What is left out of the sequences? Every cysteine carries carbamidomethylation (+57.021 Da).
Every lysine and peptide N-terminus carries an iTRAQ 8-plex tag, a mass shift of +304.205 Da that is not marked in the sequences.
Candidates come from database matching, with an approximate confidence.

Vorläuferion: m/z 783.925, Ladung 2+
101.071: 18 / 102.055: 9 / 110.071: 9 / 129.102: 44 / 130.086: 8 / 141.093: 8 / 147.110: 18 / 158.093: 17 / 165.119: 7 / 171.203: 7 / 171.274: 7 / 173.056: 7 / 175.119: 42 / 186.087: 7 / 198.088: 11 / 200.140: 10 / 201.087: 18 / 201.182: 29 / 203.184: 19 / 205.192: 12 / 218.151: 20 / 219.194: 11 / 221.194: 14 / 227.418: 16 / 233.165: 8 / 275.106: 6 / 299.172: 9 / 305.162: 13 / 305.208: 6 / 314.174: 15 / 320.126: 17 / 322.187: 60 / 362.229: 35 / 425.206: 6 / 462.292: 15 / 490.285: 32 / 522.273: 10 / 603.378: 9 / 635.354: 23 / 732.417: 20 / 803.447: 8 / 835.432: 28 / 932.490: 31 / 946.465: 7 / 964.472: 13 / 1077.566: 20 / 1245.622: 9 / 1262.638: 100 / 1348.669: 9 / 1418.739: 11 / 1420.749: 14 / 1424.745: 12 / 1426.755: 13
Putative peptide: GQLEAELAEFR (prob. 99%)
PTMs: only the fixed ones | Chemical formula: C62[13C]7H111N18[15N]O22 | Share of listed intensity explained: 47% | Backbone bonds with an ion: 9 of 10 | Measured neutral mass: 1565.835 Da | Order not shown by the fragments: A8-E9
Fragment ions:
101.071,imm(Q)
102.055,imm(E)
158.093,y1-NH3
175.119,y1
201.087,EA internal
305.162,y2-NH3
314.174,LEA internal
322.187,y2
362.229,b1
462.292,a2
490.285,b2
522.273,y4
603.378,b3
635.354,y5
732.417,b4
803.447,b5
835.432,y7
932.490,b6
946.465,y8-H2O
964.472,y8
1077.566,y9

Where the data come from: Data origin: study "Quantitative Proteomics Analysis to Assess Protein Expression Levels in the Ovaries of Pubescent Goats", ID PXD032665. Taxon: Capra hircus. Digestion was done with trypsin. Run on Q Exactive HF.